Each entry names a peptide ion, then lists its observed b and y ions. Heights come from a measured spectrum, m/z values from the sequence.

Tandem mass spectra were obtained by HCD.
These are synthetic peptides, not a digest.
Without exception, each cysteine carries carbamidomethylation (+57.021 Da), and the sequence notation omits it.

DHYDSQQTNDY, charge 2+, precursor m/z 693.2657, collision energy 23
m=182.081;h=30.2 = y1 | m=253.093;h=13.2 = b2 | m=297.108;h=45.9 = y2 | m=411.151;h=14.9 = y3 | m=437.670;h=11.0 = b7 2+
m=488.194;h=17.3 = b8 2+ | m=512.199;h=31.1 = y4 | m=531.183;h=12.0 = b4 | m=602.729;h=37.0 = b10 2+ | m=618.215;h=14.3 = b5
m=746.274;h=45.2 = b6 | m=874.333;h=100.0 = b7 | m=975.380;h=33.6 = b8 | m=1089.423;h=37.5 = b9 | m=1204.450;h=40.2 = b10

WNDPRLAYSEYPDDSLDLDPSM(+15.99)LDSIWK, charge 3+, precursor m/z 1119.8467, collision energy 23
m=147.113;h=7.8 = y1 | m=301.130;h=5.5 = b2 | m=333.192;h=18.4 = y2 | m=416.156;h=17.6 = b3 | m=533.308;h=8.0 = y4
m=546.773;h=26.1 = y9 2+ | m=604.287;h=8.5 = y10 2+ | m=616.788;h=7.0 = b10 2+ | m=648.335;h=4.5 = y5 | m=698.320;h=8.1 = b11 2+
m=761.419;h=6.4 = y6 | m=818.400;h=4.4 = y14 2+ | m=853.432;h=7.3 = b7 | m=861.873;h=4.2 = b14 2+ | m=905.389;h=4.7 = b15 2+
m=961.931;h=7.1 = b16 2+ | m=981.954;h=26.7 = y17 2+ | m=995.487;h=7.2 = y8 | m=1016.495;h=13.0 = b8 | m=1019.445;h=9.1 = b17 2+
m=1063.485;h=8.6 = y18 2+ | m=1075.987;h=5.6 = b18 2+ | m=1092.539;h=100.0 = y9 | m=1103.527;h=9.0 = b9 | m=1133.500;h=17.2 = b19 2+
m=1207.566;h=42.5 = y10 | m=1232.569;h=22.0 = b10 | m=1320.650;h=11.2 = y11 | m=1395.633;h=51.6 = b11 | m=1435.677;h=23.9 = y12
m=1548.761;h=6.3 = y13 | m=1635.793;h=3.8 = y14

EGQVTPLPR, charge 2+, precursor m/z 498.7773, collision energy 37
m=175.119;h=5.7 = y1 | m=187.071;h=1.5 = b2 | m=241.658;h=8.1 = y4 2+ | m=272.172;h=22.2 = y2 | m=292.182;h=1.9 = y5 2+
m=315.130;h=14.9 = b3 | m=385.256;h=5.1 = y3 | m=414.198;h=1.1 = b4 | m=482.309;h=100.0 = y4 | m=515.246;h=0.3 = b5
m=583.356;h=57.7 = y5 | m=682.425;h=39.8 = y6 | m=810.483;h=3.2 = y7 | m=867.505;h=2.0 = y8

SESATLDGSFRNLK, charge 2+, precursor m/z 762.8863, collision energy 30
m=147.113;h=25.3 = y1 | m=217.082;h=47.1 = b2 | m=260.197;h=11.0 = y2 | m=304.114;h=28.9 = b3 | m=374.240;h=7.1 = y3
m=375.151;h=14.0 = b4 | m=476.199;h=17.3 = b5 | m=525.291;h=10.3 = y9 2+ | m=575.814;h=31.2 = y10 2+ | m=611.333;h=33.3 = y11 2+
m=633.291;h=9.7 = b12 2+ | m=654.849;h=73.3 = y12 2+ | m=704.310;h=17.2 = b7 | m=719.370;h=14.5 = y13 2+ | m=821.463;h=90.9 = y7
m=936.490;h=100.0 = y8 | m=1049.574;h=56.6 = y9 | m=1150.621;h=50.1 = y10 | m=1221.659;h=11.9 = y11 | m=1308.691;h=20.5 = y12